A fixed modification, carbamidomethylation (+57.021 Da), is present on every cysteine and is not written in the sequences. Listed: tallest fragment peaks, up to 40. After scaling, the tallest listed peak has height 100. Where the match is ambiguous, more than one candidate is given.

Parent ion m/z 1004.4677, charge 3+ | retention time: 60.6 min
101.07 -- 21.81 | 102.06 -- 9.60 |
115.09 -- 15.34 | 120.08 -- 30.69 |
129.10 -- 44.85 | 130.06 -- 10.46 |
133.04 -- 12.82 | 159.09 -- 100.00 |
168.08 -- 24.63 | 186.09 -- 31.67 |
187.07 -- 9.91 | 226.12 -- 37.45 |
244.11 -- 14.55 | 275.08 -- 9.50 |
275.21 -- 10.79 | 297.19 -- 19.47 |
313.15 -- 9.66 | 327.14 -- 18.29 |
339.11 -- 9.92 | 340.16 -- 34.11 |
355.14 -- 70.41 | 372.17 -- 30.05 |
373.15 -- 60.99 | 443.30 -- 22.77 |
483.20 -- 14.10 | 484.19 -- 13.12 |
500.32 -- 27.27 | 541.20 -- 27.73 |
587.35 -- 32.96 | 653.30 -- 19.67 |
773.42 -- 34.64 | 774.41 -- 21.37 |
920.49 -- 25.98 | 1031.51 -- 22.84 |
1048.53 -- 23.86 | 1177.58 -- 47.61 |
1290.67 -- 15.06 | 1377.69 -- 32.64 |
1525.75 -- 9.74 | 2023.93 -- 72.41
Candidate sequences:
- QGWEGLTESPQNCFSIEQFGESGPAKK (0.99)
PTMs: only the fixed ones
Monoisotopic mass: 3010.3767 Da
Explained intensity: 92%
Cleavages seen: 13 of 26
Source protein: Transketolase (tkt, A0A0B7GWP7)
Identified fragments: 159.09 (imm. W); 2023.93 (y18); 355.14 (b3-NH3); 373.15 (internal GWE); 1177.58 (y11); 129.10 (y1-H2O); 226.12 (internal PQ); 773.42 (y8); 340.16 (internal PQN); 587.35 (y6); 1377.69 (y13); 186.09 (b2); 120.08 (imm. F); 372.17 (b3); 541.20 (b5-NH3); 500.32 (y5); 920.49 (y9); 168.08 (b2-H2O); 1048.53 (y10); 1031.51 (y10-NH3); 443.30 (y4); 101.07 (a1); 653.30 (b6-H2O); 297.19 (internal PAK); 1290.67 (y12); 244.11 (internal GW); 483.20 (b4-H2O); 484.19 (b4-NH3); 133.04 (imm. C(cam)); 275.21 (y2); 187.07 (internal EG); 313.15 (internal SPQ); 102.06 (imm. E); 275.08 (internal NC)

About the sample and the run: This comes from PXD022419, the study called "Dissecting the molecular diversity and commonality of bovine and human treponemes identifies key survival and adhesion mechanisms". Sample conditions: material: cell pellet. For digestion, trypsin was used. What were the spectra measured on? Q Exactive.